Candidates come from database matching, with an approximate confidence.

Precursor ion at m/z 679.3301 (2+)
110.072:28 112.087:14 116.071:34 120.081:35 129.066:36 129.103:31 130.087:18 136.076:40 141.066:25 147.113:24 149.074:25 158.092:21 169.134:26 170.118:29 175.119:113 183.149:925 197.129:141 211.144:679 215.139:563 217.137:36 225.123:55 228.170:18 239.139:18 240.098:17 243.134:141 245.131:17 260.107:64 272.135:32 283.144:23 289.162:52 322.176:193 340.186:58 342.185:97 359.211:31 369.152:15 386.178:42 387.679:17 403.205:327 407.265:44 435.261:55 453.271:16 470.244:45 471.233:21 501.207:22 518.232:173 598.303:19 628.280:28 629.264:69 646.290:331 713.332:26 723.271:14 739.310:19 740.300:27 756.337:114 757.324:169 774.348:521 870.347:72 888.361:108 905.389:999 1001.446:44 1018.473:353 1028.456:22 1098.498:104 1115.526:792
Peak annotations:
ion	m/z
y1+	175.12
y2+	289.16
y3+	403.21
y4+	518.23
y5+	646.29
y6+	774.35
y6++	387.68
y7+	905.39
y8+	1018.47
y9+	1115.53
b2+	243.13
b3+	340.19
b4+	453.27
y1-NH3+	158.09
y2-NH3+	272.14
y3-NH3+	386.18
y4-NH3+	501.21
y5-H2O+	628.28
y5-NH3+	629.26
y6-H2O+	756.34
y6-NH3+	757.32
y7-NH3+	888.36
y8-NH3+	1001.45
y9-NH3+	1098.50
b2-H2O+	225.12
b3-H2O+	322.18
b4-H2O+	435.26
a2+	215.14
internal LP-CO	183.15
internal LP	211.14
internal LM-CO	217.14
internal LM	245.13
internal MQ	260.11
internal PLM	342.19
internal PLMQ	470.24
internal PLMQQ	598.30
internal PLMQQD	713.33
immonium R-NH3	112.09
Putative IDs:
1. ELPLMQQDNNR: 0.99
Precursor error: +0.0 ppm | Bonds covered: 9 of 10 | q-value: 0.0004 | Protein: Guanine nucleotide exchange factor MSS4 homolog (LOC118277506, A0A2H1W6I8) | Observed mass: 1356.646 Da

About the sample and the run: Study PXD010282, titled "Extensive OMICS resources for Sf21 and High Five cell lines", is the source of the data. Species listed for the study: Spodoptera frugiperda and Trichoplusia ni. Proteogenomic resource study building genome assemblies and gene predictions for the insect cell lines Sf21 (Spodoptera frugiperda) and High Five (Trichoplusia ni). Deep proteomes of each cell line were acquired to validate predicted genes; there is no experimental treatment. Recorded for this sample: strain: Sf21; material: cells; extract: tryptic peptides, high pH reversed-phase prefractionated; method: MaxQuant Andromeda peak list, HCD FTMS. Digestion of the proteins employed trypsin. The software merged each recognised isotope cluster into one peak at charge 1.